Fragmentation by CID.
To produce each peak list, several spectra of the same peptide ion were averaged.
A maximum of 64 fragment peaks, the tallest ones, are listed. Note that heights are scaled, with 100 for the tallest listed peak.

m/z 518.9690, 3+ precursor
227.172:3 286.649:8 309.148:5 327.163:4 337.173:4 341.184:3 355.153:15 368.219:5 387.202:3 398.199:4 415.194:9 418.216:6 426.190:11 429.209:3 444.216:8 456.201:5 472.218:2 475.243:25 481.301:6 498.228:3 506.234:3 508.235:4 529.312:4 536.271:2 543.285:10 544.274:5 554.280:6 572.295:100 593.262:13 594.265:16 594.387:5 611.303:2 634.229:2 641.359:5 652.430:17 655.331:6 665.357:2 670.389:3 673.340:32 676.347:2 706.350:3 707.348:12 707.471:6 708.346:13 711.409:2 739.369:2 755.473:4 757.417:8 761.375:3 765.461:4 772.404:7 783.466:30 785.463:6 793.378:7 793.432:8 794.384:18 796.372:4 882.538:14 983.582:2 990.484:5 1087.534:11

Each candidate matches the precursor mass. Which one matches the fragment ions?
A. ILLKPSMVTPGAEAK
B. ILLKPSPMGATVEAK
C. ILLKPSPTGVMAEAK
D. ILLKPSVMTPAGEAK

Pick A, ILLKPSMVTPGAEAK. Number of matched b and y ions: 15 for A, 5 for B, 6 for C and 12 for D.

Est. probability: 0.99
Matched peaks:
  418.216 y4
  475.243 y5
  572.295 y6
  286.649 y6++
  673.340 y7
  337.173 y7++
  772.404 y8
  990.484 y10
  1087.534 y11
  544.274 y11++
  227.172 b2
  652.430 b6
  783.466 b7
  882.538 b8
  983.582 b9
  554.280 y6-H2O
  655.331 y7-H2O
  765.461 b7-H2O
  755.473 a7
  327.163 int(TPGA)
  355.153 int(PGAE)
  415.194 int(PSMV)
  426.190 int(PGAEA)
  429.209 int(MVTP)
  444.216 int(KPSM)